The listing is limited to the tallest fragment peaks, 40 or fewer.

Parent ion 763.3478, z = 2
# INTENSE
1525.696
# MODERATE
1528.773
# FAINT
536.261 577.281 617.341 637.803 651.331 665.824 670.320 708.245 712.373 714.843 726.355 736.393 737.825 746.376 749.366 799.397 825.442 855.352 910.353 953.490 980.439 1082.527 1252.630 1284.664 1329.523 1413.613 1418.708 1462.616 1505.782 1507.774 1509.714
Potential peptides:
- DAADAEEAHAEGLAR | probable, 90%
PTMs: none | Formula: C61H96N20O26 | Theoretical neutral mass: 1524.6805 Da | Error: +0.4 ppm | Backbone bonds with an ion: 5 of 14 | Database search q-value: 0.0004 | Taxon: Mus musculus | Measured neutral mass: 1524.681 Da
Interpreted peaks: y(11) 2+ = 577.28, y(13) 2+ = 670.32, b(9) = 910.35, y(9) = 953.49, y(10) = 1082.53, precursor = 1525.70

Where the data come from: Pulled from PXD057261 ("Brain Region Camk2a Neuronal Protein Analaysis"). Biological source: Mus musculus. The sample: extract: BONCAT-labelled protein enrichment (DBCO beads). enzyme=trypsin. Spectra were acquired on timsTOF Pro.